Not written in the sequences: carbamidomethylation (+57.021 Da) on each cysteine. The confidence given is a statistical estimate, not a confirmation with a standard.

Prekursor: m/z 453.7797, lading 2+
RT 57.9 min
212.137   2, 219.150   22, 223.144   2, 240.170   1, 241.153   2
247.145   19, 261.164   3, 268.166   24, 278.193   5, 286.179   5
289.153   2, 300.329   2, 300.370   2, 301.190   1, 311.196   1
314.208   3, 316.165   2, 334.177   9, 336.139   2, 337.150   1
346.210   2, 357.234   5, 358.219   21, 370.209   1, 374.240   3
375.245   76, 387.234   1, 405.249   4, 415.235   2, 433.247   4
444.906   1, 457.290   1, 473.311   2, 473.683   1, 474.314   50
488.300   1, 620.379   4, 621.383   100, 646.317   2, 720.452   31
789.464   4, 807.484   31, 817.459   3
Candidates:
1. VSVFVPPR(+6.02) - near certain
Chemical formula: C37[13C]6H69N11O10
Calculated monoisotopic mass: 905.5430 Da
Share of listed intensity explained: 90%
Cleavages seen: 6 of 7
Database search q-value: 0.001
Residues whose order the peaks leave open: P7-R8
Peak labels: 278.193 is y2; 375.245 is y3; 474.314 is y4; 621.383 is y5; 311.196 is y5++; 720.452 is y6; 807.484 is y7; 286.179 is b3; 433.247 is b4; 261.164 is y2-NH3; 357.234 is y3-H2O; 358.219 is y3-NH3; 457.290 is y4-NH3; 268.166 is b3-H2O; 415.235 is b4-H2O; 405.249 is a4; 219.150 is VF-CO internal; 247.145 is VF internal; 316.165 is SVF-H2O internal; 334.177 is SVF internal

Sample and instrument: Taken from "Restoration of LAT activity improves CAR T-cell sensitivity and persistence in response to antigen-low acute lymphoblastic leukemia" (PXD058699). Derived from Homo sapiens. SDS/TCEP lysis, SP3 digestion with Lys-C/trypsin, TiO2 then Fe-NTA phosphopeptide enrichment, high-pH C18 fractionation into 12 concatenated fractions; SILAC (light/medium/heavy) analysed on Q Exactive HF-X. The sample: strain: Jurkat (CD22BBz CAR clone) co-incubated with NALM6; material: cells; time: 15 min co-incubation; extract: phosphopeptides (TiO2 and Fe-NTA enrichment); fraction: high pH fraction 11. The proteins underwent trypsin digestion. Data were collected with HCD fragmentation on Q Exactive HF-X.